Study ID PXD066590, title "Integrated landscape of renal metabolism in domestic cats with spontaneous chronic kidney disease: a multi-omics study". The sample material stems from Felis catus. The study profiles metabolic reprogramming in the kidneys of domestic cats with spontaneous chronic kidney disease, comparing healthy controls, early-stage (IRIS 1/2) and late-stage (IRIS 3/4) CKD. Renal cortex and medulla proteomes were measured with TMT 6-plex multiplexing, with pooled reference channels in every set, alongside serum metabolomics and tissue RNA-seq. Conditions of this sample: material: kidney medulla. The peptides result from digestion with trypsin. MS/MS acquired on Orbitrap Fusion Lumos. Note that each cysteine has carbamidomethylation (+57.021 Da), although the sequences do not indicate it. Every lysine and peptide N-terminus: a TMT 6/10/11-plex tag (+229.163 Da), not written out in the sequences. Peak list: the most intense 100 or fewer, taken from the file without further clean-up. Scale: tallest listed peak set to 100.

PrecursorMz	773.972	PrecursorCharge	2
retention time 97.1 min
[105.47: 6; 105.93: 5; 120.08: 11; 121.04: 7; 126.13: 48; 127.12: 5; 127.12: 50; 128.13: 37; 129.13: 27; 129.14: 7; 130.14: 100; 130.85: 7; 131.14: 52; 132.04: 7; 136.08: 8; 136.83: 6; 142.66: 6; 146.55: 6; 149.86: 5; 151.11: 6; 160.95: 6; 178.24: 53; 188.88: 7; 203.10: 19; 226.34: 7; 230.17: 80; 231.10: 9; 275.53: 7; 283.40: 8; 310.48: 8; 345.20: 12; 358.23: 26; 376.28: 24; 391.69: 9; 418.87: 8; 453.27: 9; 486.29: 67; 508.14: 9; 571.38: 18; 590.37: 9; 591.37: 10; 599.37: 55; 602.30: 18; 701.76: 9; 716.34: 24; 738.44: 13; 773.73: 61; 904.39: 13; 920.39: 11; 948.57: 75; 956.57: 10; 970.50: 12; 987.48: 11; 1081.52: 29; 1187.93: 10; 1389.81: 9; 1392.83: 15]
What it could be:
* QQIPIFSQK	99%
Calculated monoisotopic mass: 1545.9285 Da; Matched intensity: 60%; Backbone bonds with an ion: 6 of 8; Protein: Omega-amidase NIT2 (NIT2, A0ABI7X8I0); Taxon: Felis catus; Precursor neutral mass: 1545.929 Da
Assignments:
ion	m/z
immonium F	120.08
tag reporter	126.13
tag reporter	127.12
tag reporter	127.12
tag reporter	128.13
tag reporter	129.13
tag reporter	129.14
tag reporter	130.14
tag reporter	131.14
tag ion	230.17
b1+	358.23
y1+	376.28
b2+	486.29
a3+	571.38
y3+	591.37
b3+	599.37
y4+	738.44
y6+	948.57
b6+	956.57